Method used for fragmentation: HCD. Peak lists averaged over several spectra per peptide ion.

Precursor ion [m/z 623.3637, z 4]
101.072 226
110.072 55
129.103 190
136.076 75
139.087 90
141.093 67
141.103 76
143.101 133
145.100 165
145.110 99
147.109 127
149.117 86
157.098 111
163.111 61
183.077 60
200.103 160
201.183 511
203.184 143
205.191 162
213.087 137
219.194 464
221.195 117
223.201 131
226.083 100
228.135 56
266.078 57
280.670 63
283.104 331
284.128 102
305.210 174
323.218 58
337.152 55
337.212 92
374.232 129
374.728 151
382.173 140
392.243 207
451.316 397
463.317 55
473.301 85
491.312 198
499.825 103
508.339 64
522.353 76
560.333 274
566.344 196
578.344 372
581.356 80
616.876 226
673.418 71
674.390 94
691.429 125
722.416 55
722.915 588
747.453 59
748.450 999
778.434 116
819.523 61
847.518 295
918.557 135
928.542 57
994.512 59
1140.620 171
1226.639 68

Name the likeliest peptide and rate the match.
(+304.21)-SVSLGVAQPDAYK(+304.21)DK(+304.21), confident

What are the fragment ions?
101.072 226 imm. Q
110.072 55 none
129.103 190 int GV-CO
136.076 75 imm. Y
139.087 90 none
141.093 67 none
141.103 76 none
143.101 133 none
145.100 165 none
145.110 99 none
147.109 127 none
149.117 86 none
157.098 111 int GV
163.111 61 none
183.077 60 none
200.103 160 int AQ
201.183 511 none
203.184 143 none
205.191 162 none
213.087 137 int PD
219.194 464 none
221.195 117 none
223.201 131 none
226.083 100 none
228.135 56 int GVA
266.078 57 none
280.670 63 none
283.104 331 none
284.128 102 int PDA
305.210 174 tag ion
323.218 58 none
337.152 55 none
337.212 92 none
374.232 129 none
374.728 151 none
382.173 140 none
392.243 207 b1
451.316 397 y1
463.317 55 a2
473.301 85 b2-H2O
491.312 198 b2
499.825 103 y3++
508.339 64 none
522.353 76 none
560.333 274 b3-H2O
566.344 196 y2
578.344 372 b3
581.356 80 y4++
616.876 226 y5++
673.418 71 b4-H2O
674.390 94 y6++
691.429 125 b4
722.416 55 none
722.915 588 y7++
747.453 59 none
748.450 999 b5
778.434 116 y8-NH3++
819.523 61 a6
847.518 295 b6
918.557 135 b7
928.542 57 none
994.512 59 int PDAYK(+304.21)D
1140.620 171 none
1226.639 68 none